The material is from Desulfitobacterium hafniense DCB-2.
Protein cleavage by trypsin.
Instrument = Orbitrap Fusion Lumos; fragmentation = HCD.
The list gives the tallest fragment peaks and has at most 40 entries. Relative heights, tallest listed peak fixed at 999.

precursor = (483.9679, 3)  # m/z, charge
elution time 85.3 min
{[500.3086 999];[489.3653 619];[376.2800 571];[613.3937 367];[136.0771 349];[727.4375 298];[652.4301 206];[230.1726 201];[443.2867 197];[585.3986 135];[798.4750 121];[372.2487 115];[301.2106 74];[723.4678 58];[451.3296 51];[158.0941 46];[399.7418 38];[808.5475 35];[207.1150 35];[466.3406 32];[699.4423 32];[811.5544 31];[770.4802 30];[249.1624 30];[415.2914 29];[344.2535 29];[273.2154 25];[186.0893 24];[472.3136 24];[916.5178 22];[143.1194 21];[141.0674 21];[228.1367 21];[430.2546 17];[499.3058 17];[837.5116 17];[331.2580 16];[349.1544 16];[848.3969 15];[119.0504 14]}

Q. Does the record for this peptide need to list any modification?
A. Yes, namely a TMT 6/10/11-plex tag on the N-terminus and a TMT 6/10/11-plex tag on K10.

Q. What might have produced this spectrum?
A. [TMT6plex]-AAAGINAYLK[TMT6plex]
Certainty: good, 90%
Lower-ranked matches: none

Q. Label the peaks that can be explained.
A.
500.3086: b4
489.3653: y2
376.2800: y1
613.3937: b5
136.0771: immonium Y
727.4375: b6
652.4301: y3
230.1726: whole tag
443.2867: b3
585.3986: a5
798.4750: b7
372.2487: b2
301.2106: b1
723.4678: y4
158.0941: internal-NA-CO
699.4423: a6
770.4802: a7
415.2914: a3
344.2535: a2
273.2154: a1
186.0893: internal-NA
472.3136: a4
228.1367: internal-IN
837.5116: y5
349.1544: internal-NAY